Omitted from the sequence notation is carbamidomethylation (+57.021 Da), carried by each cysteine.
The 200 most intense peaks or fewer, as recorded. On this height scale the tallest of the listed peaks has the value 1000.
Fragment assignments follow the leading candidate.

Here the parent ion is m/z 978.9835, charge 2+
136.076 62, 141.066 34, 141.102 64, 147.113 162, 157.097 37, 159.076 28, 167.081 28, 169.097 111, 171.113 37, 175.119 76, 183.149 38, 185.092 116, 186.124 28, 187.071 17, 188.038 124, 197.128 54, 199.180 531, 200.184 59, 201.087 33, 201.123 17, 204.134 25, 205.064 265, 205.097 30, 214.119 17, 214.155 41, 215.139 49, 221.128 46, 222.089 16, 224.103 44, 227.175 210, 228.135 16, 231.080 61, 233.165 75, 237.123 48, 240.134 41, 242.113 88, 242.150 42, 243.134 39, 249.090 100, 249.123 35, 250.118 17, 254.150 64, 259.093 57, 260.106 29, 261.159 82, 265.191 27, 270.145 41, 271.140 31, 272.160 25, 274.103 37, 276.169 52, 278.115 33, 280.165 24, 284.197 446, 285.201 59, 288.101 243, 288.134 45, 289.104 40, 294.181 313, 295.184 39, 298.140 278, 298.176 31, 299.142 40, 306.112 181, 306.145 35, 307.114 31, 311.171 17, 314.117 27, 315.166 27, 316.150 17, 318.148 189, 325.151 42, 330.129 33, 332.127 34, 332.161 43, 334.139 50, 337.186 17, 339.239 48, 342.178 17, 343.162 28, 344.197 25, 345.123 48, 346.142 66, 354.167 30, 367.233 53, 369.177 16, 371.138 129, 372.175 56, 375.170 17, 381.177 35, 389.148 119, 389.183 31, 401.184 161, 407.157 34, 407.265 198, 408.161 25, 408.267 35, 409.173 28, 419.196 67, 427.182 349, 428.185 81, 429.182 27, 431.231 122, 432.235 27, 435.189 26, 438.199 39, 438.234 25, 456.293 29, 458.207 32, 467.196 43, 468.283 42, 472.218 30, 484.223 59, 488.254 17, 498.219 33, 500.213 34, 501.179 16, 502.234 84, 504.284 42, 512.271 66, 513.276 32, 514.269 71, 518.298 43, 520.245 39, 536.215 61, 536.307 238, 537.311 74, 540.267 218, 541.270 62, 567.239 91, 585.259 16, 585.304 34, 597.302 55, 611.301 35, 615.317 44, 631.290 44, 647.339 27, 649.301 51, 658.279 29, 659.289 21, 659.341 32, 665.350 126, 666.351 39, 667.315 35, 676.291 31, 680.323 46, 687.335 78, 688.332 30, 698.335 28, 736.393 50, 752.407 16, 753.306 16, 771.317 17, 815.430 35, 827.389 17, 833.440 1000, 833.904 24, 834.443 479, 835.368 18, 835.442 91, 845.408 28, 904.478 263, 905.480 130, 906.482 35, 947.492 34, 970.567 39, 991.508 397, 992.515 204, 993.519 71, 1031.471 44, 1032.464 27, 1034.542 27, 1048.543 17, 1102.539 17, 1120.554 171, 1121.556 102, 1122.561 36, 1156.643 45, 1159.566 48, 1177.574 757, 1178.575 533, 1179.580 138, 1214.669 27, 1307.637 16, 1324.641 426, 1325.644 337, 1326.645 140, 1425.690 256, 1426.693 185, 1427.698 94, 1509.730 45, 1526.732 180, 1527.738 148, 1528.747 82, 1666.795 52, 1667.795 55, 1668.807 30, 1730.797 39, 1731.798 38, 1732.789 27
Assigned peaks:
147.113,y1 +K
294.181,y2 +F
407.265,y3 +L
536.307,y4 +E
665.350,y5 +E
736.393,y6 +A
833.440,y7 +P
904.478,y8 +A
991.508,y9 +S
1120.554,y10 +E
1177.574,y11 +G
1324.641,y12 +F
1425.690,y13 +T
1526.732,y14 +T
1730.797,y16 +GM(+15.99)
227.175,b2 +II
284.197,b3 +G
431.231,b4 +M(+15.99)
276.169,y2-H2O
518.298,y4-H2O
647.339,y5-H2O
815.430,y7-H2O
1102.539,y10-H2O
1159.566,y11-H2O
1666.795,y16-CH4SO
367.233,b4-CH4SO
468.283,b5-CH4SO
514.269,b5-H2O
615.317,b6-H2O
199.180,a2
141.066,int. SA-H2O
141.102,int. AP-CO
159.076,int. SA
169.097,int. AP
171.113,int. IG
187.071,int. GE
201.087,int. AE
205.064,int. GM(+15.99)
205.097,int. FG
215.139,int. EL-CO
221.128,int. TF-CO
231.080,int. M(+15.99)T-H2O
233.165,int. LF-CO
240.134,int. APA
243.134,int. EL
249.090,int. M(+15.99)T
249.123,int. TF
259.093,int. EE
261.159,int. LF
274.103,int. GES
288.101,int. GM(+15.99)T-H2O
288.134,int. TFG-H2O
298.140,int. PAE
306.112,int. GM(+15.99)T
306.145,int. TFG
318.148,int. IGM(+15.99)
330.129,int. AEE
334.139,int. FGE
354.167,int. EEL-H2O
369.177,int. APAE
372.175,int. EEL
407.157,int. GM(+15.99)TT
419.196,int. IGM(+15.99)T
427.182,int. PAEE
435.189,int. TFGE
540.267,int. PAEEL
687.335,int. PAEELF
200.184,a2 isotope
285.201,b3 isotope
289.104,int. GM(+15.99)T-H2O isotope
295.184,y2 isotope
299.142,int. PAE isotope
307.114,int. GM(+15.99)T isotope
408.267,y3 isotope
428.185,int. PAEE isotope
432.235,b4 isotope
537.311,y4 isotope
541.270,int. PAEEL isotope
666.351,y5 isotope
688.332,int. PAEELF isotope
834.443,y7 isotope
835.442,y7 2nd isotope
905.480,y8 isotope
906.482,y8 2nd isotope
992.515,y9 isotope
993.519,y9 2nd isotope
1121.556,y10 isotope
1122.561,y10 2nd isotope
1178.575,y11 isotope
1179.580,y11 2nd isotope
1325.644,y12 isotope
1326.645,y12 2nd isotope
1426.693,y13 isotope
1427.698,y13 2nd isotope
1527.738,y14 isotope
1528.747,y14 2nd isotope
1667.795,y16-CH4SO isotope
1668.807,y16-CH4SO 2nd isotope
1731.798,y16 isotope
1732.789,y16 2nd isotope
Proposed peptide: IIGM(+15.99)TTFGESAPAEELFK
ID confidence: 99%
Modifications: oxidation on M4; Chemical formula: C88H137N19O29S; Precursor mass error: -1.3 ppm; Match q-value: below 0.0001; Protein match: Transketolase (tktA, B6ERE1); Taxon: Aliivibrio salmonicida

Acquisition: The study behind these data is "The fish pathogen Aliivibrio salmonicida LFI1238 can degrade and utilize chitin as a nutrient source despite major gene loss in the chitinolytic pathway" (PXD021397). Taxonomy: Aliivibrio salmonicida LFI1238. The study tests whether the fish pathogen Aliivibrio salmonicida LFI1238 can degrade and use chitin despite gene decay in its chitinolytic pathway. Proteomics was done on cultures grown on beta-chitin as the sole carbon source, split into supernatant, cell pellet and substrate-bound fractions, to detect the chitinase and lytic polysaccharide monooxygenases. Recorded for this sample: strain: LFI1238; medium: minimal medium with 1% beta-chitin as sole carbon source; time: mid-exponential phase. For digestion, trypsin was used. Spectra from Q Exactive, fragmentation method HCD.